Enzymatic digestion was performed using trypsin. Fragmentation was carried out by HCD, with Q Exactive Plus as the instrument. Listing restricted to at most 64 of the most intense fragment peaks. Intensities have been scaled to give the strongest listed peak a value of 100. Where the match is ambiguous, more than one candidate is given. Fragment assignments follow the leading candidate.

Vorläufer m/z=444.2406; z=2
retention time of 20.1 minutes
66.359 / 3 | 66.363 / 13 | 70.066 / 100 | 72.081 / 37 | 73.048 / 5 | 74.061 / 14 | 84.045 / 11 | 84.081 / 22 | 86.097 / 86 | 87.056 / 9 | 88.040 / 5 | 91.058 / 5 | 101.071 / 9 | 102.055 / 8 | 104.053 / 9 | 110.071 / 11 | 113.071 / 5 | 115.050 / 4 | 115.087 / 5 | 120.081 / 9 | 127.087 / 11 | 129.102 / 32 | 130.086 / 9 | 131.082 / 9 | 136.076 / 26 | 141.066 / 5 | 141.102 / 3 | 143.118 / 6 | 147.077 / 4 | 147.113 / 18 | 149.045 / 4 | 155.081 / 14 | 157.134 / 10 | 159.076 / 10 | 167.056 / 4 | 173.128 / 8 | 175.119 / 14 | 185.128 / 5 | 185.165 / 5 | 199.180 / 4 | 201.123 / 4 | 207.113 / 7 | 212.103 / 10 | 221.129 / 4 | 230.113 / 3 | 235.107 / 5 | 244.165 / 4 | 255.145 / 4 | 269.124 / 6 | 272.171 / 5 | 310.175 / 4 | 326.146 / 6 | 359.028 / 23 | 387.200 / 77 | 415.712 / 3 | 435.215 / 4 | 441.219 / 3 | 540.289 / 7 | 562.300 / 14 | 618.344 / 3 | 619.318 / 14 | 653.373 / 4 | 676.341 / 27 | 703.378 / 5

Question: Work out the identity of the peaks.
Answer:
- 175.12: y1 +R
- 441.22: y3 +EH
- 540.29: y4 +V
- 653.37: y5 +I
- 235.11: b2 +YA
- 207.11: a2
- 72.08: V immonium
- 84.05: E-H2O immonium
- 86.10: L/I immonium
- 102.06: E immonium
- 110.07: H immonium
- 136.08: Y immonium

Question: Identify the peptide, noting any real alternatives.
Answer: YAIVEHR
Est. probability: 95%

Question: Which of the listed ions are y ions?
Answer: y1, y3, y4 and y5.

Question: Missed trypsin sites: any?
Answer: Count: 0.

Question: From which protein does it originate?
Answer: Uncharacterized protein (GL50803_009099, A8B978, Giardia intestinalis), residues 153 to 159.

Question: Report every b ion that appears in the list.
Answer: b2.